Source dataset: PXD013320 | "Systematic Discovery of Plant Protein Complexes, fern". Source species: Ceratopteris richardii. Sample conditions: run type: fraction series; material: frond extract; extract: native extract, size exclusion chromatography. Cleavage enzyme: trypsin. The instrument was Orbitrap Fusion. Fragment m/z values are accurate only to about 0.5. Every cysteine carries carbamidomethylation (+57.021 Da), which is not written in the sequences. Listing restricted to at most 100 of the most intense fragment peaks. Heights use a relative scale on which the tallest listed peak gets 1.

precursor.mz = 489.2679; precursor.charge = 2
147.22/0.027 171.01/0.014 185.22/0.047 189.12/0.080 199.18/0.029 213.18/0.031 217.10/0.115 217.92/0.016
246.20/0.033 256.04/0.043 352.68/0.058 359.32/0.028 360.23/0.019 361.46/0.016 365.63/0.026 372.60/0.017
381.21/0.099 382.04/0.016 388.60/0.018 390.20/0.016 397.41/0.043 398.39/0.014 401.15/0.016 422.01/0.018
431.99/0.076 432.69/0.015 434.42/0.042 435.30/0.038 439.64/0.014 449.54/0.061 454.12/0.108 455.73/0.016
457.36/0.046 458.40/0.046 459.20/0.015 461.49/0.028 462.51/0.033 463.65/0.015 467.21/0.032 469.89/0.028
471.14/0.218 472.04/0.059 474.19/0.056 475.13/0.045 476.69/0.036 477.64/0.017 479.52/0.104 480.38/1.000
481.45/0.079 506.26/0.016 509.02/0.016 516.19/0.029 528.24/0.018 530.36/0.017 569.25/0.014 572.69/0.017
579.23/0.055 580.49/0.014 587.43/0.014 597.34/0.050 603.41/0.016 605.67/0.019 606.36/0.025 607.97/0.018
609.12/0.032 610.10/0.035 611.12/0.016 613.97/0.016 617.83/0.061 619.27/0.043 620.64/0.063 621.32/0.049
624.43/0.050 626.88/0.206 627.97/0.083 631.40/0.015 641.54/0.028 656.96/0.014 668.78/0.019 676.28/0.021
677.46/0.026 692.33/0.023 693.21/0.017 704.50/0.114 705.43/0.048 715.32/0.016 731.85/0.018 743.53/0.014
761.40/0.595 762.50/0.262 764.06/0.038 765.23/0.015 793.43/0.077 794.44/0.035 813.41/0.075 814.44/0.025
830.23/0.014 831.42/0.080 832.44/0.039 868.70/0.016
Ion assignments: 147.22 is y1, 359.32 is y3, 704.50 is y6, 761.40 is y7, 381.21 is y7^2, 217.10 is b2, 619.27 is b6, 831.42 is b8, 199.18 is b2-H2O, 256.04 is b3-H2O, 454.12 is b5-H2O, 813.41 is b8-H2O, 189.12 is a2, 480.38 is prec-H2O^2, 705.43 is y6 13C, 762.50 is y7 13C, 814.44 is b8-H2O 13C, 832.44 is b8 13C
Peptide: DTGPTFLVK [99%]
Modifications: none
Formula: C45H72N10O14
Theoretical neutral mass: 976.5229 Da
Mass error: -1.7 ppm
Matched intensity: 49%
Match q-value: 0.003
Protein match: Agmatine deiminase (KP509_07G069200, A0A8T2UMA9)
Residues: 93-101
Stretches of unproven order: D1-T2, P4-F6, L7-V8